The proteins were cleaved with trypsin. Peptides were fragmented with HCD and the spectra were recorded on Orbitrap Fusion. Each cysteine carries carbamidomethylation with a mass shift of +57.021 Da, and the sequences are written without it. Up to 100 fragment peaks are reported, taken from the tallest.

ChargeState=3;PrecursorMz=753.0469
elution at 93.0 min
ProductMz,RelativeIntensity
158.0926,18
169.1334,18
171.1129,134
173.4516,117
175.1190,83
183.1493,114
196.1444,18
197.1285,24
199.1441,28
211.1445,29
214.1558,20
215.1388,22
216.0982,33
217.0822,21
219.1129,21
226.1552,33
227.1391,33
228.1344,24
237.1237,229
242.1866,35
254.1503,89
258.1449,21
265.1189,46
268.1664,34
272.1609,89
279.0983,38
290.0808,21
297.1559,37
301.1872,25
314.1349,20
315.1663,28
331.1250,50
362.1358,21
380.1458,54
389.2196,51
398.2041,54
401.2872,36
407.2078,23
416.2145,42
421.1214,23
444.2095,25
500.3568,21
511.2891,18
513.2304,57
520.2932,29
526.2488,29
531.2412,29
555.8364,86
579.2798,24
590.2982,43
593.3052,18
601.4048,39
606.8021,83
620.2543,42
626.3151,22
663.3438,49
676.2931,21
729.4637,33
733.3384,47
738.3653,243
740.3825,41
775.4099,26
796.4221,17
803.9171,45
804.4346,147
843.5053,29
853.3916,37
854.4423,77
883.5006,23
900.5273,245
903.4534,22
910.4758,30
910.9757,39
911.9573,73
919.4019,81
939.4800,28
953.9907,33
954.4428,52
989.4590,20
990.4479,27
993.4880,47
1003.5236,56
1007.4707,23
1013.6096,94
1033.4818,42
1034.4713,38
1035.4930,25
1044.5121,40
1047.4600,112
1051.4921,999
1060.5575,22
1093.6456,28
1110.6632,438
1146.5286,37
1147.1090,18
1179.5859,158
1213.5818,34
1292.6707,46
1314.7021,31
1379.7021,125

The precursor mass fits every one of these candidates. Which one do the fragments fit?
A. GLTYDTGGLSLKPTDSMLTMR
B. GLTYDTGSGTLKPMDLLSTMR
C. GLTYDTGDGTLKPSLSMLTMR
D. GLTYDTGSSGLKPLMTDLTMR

The peptide is GLTYDTGGLSLKPTDSMLTMR (A). Per candidate, the matched b and y ions number 18 for A, 9 for B, 11 for C and 10 for D.

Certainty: high
Interpreted peaks: y1-NH3 = 158.09 | b2 = 171.11 | y1 = 175.12 | LT-H2O internal = 197.13 | LT internal = 215.14 | TGG internal = 216.10 | DT internal = 217.08 | KP internal = 226.16 | GGL internal = 228.13 | TY-CO internal = 237.12 | LK internal = 242.19 | b3-H2O = 254.15 | GLS internal = 258.14 | TY internal = 265.12 | b3 = 272.16 | YD internal = 279.10 | PTD internal = 314.13 | GGLS internal = 315.17 | DTGG internal = 331.13 | TYD-H2O internal = 362.14 | TYD internal = 380.15 | y3 = 407.21 | y4 = 520.29 | y9²⁺ = 526.25 | y10²⁺ = 590.30 | y6 = 738.37 | y14²⁺ = 775.41 | y7 = 853.39 | y16²⁺ = 854.44 | y17²⁺ = 911.96 | y8 = 954.44 | y18²⁺ = 993.49 | y9-H2O = 1033.48 | y9-NH3 = 1034.47 | y19-NH3²⁺ = 1035.49 | y9 = 1051.49 | y10 = 1179.59 | y11 = 1292.67 | y12 = 1379.70
Likely interfering peptide: KACEMLADAGVPLGNQTVLLR (3+), giving y3 = 401.29 | y4 = 500.36 | y5 = 601.40 | b5 = 620.25 | y6 = 729.46 | b6 = 733.34 | y7 = 843.51 | y8 = 900.53 | b8 = 919.40 | y9 = 1013.61 | b10 = 1047.46 | y10 = 1110.66 | b11 = 1146.53